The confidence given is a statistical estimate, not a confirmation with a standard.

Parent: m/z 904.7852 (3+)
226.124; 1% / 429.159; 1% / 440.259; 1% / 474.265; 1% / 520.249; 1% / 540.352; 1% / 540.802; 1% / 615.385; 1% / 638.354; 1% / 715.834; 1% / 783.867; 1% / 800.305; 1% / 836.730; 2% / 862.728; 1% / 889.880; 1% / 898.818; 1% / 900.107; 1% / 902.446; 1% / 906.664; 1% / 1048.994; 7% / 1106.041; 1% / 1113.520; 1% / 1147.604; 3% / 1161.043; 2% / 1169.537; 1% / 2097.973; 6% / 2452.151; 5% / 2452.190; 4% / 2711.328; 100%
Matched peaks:
615.39,y(5)+
783.87,b(13)++
1106.04,y(19)++
1113.52,b(19)++
1161.04,b(20)-H2O++
2097.97,b(18)+
2452.15,b(21)+
Sequence: MKELLSMEEMN[Deamidated]TKDTSLDQLLNK (15%) or MKELLSMEEMNTKDTSLDQ[Deamidated]LLNK (10%) or MKELLSMEEMNTKDTSLDQLLN[Deamidated]K (10%) or MKELLSMEEMNTKDTSLDQLLNK with an M+1 precursor (10%)

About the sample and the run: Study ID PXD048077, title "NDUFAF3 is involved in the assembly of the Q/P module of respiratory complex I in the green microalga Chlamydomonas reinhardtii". Sample species: Chlamydomonas reinhardtii. Recorded for this sample: material: purified mitochondria; extract: immunoprecipitation eluate. Protein digestion was performed with trypsin. Mass spectrometer used: Q Exactive.